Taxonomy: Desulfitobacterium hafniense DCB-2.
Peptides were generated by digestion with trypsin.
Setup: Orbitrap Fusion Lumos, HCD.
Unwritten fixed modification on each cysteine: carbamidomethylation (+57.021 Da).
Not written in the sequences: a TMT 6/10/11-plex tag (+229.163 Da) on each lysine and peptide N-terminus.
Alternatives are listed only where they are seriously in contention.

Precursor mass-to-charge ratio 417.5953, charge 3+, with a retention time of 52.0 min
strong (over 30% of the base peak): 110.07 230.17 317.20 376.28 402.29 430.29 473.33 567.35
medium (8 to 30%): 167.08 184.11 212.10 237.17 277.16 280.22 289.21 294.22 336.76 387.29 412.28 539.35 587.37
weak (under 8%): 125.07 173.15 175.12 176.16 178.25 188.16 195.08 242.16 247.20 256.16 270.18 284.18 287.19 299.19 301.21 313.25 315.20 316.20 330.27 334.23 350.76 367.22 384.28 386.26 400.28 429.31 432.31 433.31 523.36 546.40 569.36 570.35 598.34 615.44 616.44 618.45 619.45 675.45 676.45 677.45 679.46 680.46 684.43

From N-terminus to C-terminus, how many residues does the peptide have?
Residues: 7.

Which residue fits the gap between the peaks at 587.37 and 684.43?
Taking the difference yields 97.06, in agreement with proline (P), residue mass 97.05.

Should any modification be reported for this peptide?
No.

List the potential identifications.
1. SIHPNPK [firm]

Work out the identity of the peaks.
110.07 is imm(H); 184.11 is internal-PN-CO; 212.10 is internal-PN; 230.17 is intact tag; 237.17 is y2^2; 284.18 is b3^2; 289.21 is a1; 317.20 is b1; 376.28 is y1; 402.29 is a2; 412.28 is b2-H2O; 430.29 is b2; 473.33 is y2; 539.35 is a3; 567.35 is b3; 569.36 is y3-H2O; 570.35 is y3-NH3; 587.37 is y3; 684.43 is y4

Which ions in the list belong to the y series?
y1, y2, y3 and y4.

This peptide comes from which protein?
Polyamine aminopropyltransferase (speE, B8FZR1), residues 84 to 90.